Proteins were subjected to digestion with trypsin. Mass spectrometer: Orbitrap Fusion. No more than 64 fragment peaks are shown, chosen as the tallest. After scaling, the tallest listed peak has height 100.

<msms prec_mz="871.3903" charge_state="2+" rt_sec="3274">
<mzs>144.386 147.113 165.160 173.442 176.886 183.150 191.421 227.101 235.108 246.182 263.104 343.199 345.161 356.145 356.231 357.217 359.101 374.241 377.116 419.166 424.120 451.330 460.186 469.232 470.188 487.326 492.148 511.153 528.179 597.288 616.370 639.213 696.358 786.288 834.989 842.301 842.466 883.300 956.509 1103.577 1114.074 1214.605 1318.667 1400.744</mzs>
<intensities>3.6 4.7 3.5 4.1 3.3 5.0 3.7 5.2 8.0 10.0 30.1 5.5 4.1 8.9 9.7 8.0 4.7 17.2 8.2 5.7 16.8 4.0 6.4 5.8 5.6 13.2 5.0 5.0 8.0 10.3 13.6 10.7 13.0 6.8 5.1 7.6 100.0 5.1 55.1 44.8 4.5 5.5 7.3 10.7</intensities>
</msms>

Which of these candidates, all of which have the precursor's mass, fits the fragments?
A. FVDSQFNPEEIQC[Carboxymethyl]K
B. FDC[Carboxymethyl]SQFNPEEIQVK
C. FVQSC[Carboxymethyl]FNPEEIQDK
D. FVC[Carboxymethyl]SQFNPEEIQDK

Choice B (FDC[Carboxymethyl]SQFNPEEIQVK). Matched ions (b and y): 1 for A, 14 for B, 1 for C and 1 for D.

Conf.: 0.99
Explained peaks:
842.47  y7
956.51  y8
1103.58  y9
263.10  b2
374.24  y3
424.12  b3
616.37  y5
487.33  y4
696.36  internal-PEEIQV
639.21  b5
597.29  internal-PEEIQ
246.18  y2
356.23  y3-H2O
356.15  internal-PEE
377.12  internal-C[Carboxymethyl]SQ
357.22  y3-NH3
235.11  a2
1318.67  y11
786.29  b6
469.23  internal-PEEI
470.19  internal-NPEE
1214.61  y10-NH3
883.30  b7-NH3
511.15  b4
147.11  y1
359.10  internal-C[Carboxymethyl]SQ-H2O